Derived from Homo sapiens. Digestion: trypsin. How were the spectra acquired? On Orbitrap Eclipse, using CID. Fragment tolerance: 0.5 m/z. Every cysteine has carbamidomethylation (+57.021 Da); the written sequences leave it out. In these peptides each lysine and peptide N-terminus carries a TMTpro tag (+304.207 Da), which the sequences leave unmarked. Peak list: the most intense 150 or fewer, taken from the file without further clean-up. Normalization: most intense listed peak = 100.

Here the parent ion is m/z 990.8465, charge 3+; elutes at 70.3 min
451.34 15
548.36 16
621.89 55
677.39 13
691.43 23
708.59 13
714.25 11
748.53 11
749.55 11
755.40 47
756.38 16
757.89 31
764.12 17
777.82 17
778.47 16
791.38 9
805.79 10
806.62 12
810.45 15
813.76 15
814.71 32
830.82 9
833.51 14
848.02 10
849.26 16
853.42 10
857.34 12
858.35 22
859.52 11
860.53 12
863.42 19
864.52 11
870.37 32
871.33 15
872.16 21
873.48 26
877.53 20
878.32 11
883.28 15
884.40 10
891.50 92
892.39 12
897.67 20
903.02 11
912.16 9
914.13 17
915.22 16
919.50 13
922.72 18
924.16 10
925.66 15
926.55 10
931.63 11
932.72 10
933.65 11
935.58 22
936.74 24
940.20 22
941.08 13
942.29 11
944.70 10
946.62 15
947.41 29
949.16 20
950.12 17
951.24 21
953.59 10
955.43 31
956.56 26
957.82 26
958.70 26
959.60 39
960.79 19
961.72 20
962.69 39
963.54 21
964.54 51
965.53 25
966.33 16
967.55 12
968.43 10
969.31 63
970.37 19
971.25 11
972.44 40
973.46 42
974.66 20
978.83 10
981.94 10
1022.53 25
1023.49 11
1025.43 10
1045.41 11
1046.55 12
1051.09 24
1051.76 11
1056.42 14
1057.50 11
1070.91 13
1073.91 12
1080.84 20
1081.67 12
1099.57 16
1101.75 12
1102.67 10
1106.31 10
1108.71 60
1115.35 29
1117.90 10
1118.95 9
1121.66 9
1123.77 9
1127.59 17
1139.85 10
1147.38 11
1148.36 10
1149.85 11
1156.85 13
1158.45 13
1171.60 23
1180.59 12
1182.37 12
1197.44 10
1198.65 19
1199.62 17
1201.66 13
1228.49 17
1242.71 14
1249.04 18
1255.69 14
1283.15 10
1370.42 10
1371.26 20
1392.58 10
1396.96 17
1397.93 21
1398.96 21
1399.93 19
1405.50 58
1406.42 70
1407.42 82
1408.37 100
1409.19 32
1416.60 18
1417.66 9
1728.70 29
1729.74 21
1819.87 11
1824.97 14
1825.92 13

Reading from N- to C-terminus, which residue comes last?
It is arginine (R).

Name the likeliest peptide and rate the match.
TYLQKPSQGMTAADDFFQGTR, probability 99%

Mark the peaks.
m/z 621.89: b5++
m/z 755.40: y6
m/z 756.38: y6 13C
m/z 806.62: b9++
m/z 810.45: b4
m/z 870.37: y7
m/z 871.33: y7 13C
m/z 872.16: b10++
m/z 922.72: b11++
m/z 1051.09: b14++
m/z 1056.42: y9
m/z 1057.50: y9 13C
m/z 1108.71: b15++
m/z 1127.59: y10
m/z 1182.37: b16++
m/z 1201.66: y19++
m/z 1228.49: y11
m/z 1242.71: b5
m/z 1255.69: b17++
m/z 1283.15: y20++
m/z 1416.60: y13
m/z 1417.66: y13 13C
m/z 1728.70: y16
m/z 1729.74: y16 13C

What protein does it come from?
Dihydropyrimidinase-related protein 1 (CRMP1, Q14194), residues 74 to 94.

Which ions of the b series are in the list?
b4, b5, b9, b10, b11, b14, b15, b16 and b17.